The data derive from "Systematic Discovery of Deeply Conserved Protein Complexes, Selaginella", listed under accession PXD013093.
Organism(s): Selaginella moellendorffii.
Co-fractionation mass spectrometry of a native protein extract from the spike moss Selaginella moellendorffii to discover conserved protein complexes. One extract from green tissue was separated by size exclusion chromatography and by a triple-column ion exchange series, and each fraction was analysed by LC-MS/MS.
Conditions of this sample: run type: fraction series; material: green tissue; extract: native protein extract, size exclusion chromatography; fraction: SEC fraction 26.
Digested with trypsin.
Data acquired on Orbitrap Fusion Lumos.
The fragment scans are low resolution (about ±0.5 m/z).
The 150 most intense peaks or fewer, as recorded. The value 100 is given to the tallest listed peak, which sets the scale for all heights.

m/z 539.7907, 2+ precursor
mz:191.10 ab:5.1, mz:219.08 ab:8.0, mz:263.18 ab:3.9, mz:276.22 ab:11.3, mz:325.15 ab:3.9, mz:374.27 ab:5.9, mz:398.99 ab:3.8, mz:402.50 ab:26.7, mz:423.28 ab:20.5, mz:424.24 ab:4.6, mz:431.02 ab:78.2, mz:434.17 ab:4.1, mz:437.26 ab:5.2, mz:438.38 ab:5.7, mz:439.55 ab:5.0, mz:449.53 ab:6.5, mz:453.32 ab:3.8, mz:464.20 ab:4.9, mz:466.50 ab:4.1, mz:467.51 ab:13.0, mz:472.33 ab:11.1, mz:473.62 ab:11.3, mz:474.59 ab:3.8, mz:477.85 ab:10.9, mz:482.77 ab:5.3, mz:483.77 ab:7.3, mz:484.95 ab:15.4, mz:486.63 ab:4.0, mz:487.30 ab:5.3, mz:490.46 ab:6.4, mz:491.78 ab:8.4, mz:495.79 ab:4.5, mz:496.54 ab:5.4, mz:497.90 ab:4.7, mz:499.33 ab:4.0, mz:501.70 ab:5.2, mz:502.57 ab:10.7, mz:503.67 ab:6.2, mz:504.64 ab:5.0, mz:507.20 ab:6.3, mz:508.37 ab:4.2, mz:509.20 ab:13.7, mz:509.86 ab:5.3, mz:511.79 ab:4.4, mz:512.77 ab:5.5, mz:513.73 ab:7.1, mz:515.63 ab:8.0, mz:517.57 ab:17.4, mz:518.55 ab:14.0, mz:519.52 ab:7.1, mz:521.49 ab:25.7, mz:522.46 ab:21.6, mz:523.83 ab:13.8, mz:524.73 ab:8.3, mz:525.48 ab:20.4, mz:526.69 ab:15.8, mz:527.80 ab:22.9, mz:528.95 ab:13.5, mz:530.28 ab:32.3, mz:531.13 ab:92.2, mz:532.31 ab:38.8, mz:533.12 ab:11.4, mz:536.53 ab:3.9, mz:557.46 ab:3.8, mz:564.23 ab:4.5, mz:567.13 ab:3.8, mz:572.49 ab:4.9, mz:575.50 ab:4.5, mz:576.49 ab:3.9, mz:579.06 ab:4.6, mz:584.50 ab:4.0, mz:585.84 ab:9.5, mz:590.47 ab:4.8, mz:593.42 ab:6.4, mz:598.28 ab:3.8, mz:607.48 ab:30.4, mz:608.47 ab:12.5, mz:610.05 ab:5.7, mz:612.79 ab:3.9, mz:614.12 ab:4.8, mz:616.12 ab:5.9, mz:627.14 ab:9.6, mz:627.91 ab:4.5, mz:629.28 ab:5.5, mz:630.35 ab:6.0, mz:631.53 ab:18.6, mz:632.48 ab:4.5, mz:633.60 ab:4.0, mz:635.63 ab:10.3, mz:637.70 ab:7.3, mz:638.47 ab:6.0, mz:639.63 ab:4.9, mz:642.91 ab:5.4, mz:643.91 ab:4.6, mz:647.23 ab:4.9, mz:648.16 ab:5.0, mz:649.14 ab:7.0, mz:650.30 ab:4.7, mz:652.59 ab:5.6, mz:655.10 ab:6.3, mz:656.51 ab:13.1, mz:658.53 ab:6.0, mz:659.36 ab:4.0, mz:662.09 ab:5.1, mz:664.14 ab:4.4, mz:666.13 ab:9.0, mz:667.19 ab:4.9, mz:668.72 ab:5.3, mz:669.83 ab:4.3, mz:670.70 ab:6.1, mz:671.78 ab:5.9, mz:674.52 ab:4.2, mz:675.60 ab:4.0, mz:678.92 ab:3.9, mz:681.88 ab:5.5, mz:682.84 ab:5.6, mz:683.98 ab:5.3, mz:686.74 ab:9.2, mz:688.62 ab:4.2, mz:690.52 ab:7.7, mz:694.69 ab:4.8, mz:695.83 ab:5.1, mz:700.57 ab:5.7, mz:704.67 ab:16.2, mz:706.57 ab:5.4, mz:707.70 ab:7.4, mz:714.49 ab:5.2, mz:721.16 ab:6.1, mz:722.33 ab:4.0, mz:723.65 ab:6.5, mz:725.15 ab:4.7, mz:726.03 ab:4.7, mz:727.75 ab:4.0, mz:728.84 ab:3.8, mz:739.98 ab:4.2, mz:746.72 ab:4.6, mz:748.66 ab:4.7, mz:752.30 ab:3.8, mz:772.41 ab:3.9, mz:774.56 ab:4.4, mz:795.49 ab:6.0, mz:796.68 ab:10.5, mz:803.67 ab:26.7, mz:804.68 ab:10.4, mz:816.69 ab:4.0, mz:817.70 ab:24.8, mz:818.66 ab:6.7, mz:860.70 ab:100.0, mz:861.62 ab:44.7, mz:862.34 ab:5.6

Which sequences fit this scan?
  SMGPVALFTR	99%

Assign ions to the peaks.
y3 at 423.28, y4 at 536.53, y5 at 607.48, y6 at 706.57, y7 at 803.67, y7 2+ at 402.50, y8 at 860.70, y8 2+ at 431.02, b5 at 472.33, b7 at 656.51, y6-H2O at 688.62, b6-H2O at 525.48, b3 or y2 at 276.22, p-H2O 2+ at 531.13, y3 13C at 424.24, y5 13C at 608.47, y7 13C at 804.68, y8 13C at 861.62